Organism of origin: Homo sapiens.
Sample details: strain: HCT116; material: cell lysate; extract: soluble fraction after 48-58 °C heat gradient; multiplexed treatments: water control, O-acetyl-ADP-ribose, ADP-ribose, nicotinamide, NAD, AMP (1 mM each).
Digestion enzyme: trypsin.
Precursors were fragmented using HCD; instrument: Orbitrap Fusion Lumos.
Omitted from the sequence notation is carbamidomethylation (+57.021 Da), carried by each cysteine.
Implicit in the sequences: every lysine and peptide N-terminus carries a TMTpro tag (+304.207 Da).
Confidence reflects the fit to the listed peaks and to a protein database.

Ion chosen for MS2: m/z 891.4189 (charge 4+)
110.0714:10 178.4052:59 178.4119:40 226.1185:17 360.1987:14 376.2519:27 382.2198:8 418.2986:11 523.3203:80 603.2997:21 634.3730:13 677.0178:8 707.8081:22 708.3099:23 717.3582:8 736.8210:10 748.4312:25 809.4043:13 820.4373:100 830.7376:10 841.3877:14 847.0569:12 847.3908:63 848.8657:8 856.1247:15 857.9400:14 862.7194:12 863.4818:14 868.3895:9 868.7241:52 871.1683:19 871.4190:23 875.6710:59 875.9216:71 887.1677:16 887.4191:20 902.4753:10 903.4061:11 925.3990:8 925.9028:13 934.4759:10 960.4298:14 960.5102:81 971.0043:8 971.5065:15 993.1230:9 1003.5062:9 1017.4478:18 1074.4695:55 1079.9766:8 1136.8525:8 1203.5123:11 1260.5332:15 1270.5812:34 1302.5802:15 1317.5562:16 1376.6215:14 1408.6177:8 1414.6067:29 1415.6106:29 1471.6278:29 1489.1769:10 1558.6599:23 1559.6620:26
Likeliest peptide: AFPQPDPQRPQM[Oxidation]PGHSGPGGEGGGGGGEGWGAGR
Confidence in the match: 99%
Modified residues: oxidation on M12 | Formula: C145[13C]7H225N47[15N]2O49S | Calculated monoisotopic mass: 3561.6517 Da | Mass error: -1.5 ppm | Bonds covered: 18 of 33 | Protein: Protein FAM171A2 (FAM171A2, A8MVW0) | Protein's organism: Homo sapiens | Neutral mass: 3561.646 Da
Fragment assignments:
mz,ion
960.5102,b6+
523.3203,b2+
1074.4695,y13+
1415.6106,y17+ M+1
1471.6278,y18+
1414.6067,y17+
376.2519,b1+
1559.6620,y19+ M+1
748.4312,b4+
708.3099,y17++ M+1
1558.6599,y19+
707.8081,y17++
603.2997,y6+
887.4191,b24+++
1017.4478,y12+
887.1677,p-NH3++++
1317.5562,y16+
1260.5332,y15+
360.1987,y4+
960.4298,y11+
925.9028,y22++ M+1
903.4061,y10+
1203.5123,y14+
934.4759,b14++
110.0714,H immonium
868.3895,y28+++
925.3990,y22++
382.2198,internal PQR